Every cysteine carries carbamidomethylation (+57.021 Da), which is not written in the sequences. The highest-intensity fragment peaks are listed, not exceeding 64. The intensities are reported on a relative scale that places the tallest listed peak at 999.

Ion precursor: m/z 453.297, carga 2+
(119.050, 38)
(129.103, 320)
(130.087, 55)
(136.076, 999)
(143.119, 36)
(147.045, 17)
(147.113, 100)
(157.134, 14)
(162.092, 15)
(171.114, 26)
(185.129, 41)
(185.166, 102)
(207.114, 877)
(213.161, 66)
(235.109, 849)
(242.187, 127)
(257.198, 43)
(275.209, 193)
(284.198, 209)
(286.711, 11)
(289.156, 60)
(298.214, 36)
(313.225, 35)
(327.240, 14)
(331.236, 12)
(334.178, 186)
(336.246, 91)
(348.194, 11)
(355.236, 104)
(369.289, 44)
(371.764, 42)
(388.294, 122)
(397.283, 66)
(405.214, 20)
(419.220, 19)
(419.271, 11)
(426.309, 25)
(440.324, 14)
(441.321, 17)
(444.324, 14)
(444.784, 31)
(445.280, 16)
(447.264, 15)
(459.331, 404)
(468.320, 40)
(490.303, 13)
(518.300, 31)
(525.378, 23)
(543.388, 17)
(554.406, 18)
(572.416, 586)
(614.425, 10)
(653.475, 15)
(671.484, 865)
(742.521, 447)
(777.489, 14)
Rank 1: YAVIALKK
Match confidence: near certain, 99%
Calculated mass: 904.5746 Da
Explained intensity: 94%
Source protein: Probable methyltransferase-like protein 25 (METTL25, Q8N6Q8)
Taxon: Homo sapiens
Assignments: y_1 (147.11), y_2 (275.21), y_3 (388.29), y_4 (459.33), y_5 (572.42), y_5++ (286.71), y_6 (671.48), y_6++ (336.25), y_7 (742.52), y_7++ (371.76), b_2 (235.11), b_3 (334.18), b_4 (447.26), b_5 (518.30), y_1-H2O (129.10), y_1-NH3 (130.09), y_2-H2O (257.20), y_4-H2O (441.32), a_2 (207.11), a_5 (490.30), precursor-NH3++ (444.78), int. AV-CO (143.12), int. IA-CO (157.13), int. AV (171.11), int. IA (185.13), int. VI-CO (185.17), int. VI (213.16), int. LK (242.19), int. AVI (284.20), int. IAL (298.21), int. ALK (313.23), int. AVIA (355.24), int. VIAL (397.28), int. IALK (426.31), imm. Y (136.08)

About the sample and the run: Species of origin: Homo sapiens. These are HCD spectra.